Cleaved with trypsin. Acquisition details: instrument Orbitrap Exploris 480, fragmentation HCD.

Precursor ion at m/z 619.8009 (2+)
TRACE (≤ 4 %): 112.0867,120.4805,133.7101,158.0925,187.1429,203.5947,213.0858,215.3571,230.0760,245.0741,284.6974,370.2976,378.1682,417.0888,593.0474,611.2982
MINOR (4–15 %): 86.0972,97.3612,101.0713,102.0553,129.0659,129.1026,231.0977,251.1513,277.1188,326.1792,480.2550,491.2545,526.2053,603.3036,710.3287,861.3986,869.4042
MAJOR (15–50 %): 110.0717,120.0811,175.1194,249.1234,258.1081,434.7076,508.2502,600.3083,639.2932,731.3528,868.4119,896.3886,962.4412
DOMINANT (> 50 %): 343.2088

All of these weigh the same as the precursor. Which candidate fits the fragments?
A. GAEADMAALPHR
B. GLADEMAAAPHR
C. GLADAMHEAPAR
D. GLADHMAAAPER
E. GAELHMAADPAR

Answer: E
b and y ions that find a matching peak: 4 for A, 1 for B, 3 for C, 1 for D and 13 for E.

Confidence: 0.99
Annotation: imm(L/I) = 86.0972; a2 = 101.0713; imm(E) = 102.0553; imm(H) = 110.0717; imm(R-17) = 112.0867; b2 = 129.0659; y1-17 = 158.0925; y1 = 175.1194; int DP = 213.0858; int LH = 251.1513; b3 = 258.1081; y3-17 = 326.1792; y3 = 343.2088; y8^2+ = 434.7076; a5 = 480.2550; y9^2+ = 491.2545; b5 = 508.2502; y6 = 600.3083; a6 = 611.2982; b6 = 639.2932; b7 = 710.3287; y7 = 731.3528; y8 = 868.4119; b9 = 896.3886